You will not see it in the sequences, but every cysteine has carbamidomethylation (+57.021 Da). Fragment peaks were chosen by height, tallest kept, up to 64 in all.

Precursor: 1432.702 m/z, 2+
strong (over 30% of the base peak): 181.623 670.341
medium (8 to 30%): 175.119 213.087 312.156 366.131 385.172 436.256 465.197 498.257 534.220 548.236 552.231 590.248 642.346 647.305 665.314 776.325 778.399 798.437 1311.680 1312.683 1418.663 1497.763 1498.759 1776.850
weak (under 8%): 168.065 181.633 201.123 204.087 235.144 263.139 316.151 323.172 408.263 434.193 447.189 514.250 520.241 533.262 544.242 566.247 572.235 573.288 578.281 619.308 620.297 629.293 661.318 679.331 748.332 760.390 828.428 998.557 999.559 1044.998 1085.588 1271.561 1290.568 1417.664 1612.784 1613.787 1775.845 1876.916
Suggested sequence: SDYVSLLPDVYDWPESSLKPPQISE
Posterior probability: 99%
Formula: C131H194N28O44; Calculated monoisotopic mass: 2863.3804 Da; Species: Cricetulus griseus; Measured neutral mass: 2863.389 Da
Explained peaks:
670.341  y6
1312.683  y12 iso1
1311.680  y12
647.305  b6-H2O
642.346  int(PESSLK)
366.131  b3
590.248  int(PDVYD)
665.314  b6
798.437  y7
534.220  b5-H2O
552.231  b5
776.325  int(PDVYDW)
778.399  b7
465.197  b4
312.156  int(PDV)
1497.763  y13
213.087  int(PD)
436.256  int(PPQI)
1085.588  y10
999.559  y9 iso1
201.123  int(SL)
235.144  int(YV-CO)
1613.787  y14 iso1
760.390  b7-H2O
1612.784  y14
998.557  y9
573.288  y5
1775.845  y15
514.250  int(PESSL)
323.172  int(PPQ)
447.189  b4-H2O
263.139  int(YV)

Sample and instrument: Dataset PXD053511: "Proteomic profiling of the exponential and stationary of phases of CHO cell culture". The sample is from Cricetulus griseus. Cells treated briefly with cycloheximide, pelleted, RIPA lysis with sonication, semi-automated SP3 tryptic digestion; nano-LC C18 (50 cm PepMap) 140 min gradient, Orbitrap Eclipse positive-mode DDA with HCD, Orbitrap MS2. Recorded for this sample: strain: CHO-K1GS (non-antibody producing); material: cell pellet; medium: CD FortiCHO with 4 mM L-glutamine; treatment: cycloheximide before harvest; dose: 100 µg/ml for 5 min; time: 96 h (exponential phase). Protease: trypsin. The measurements used Orbitrap Eclipse as the mass spectrometer and HCD for fragmentation.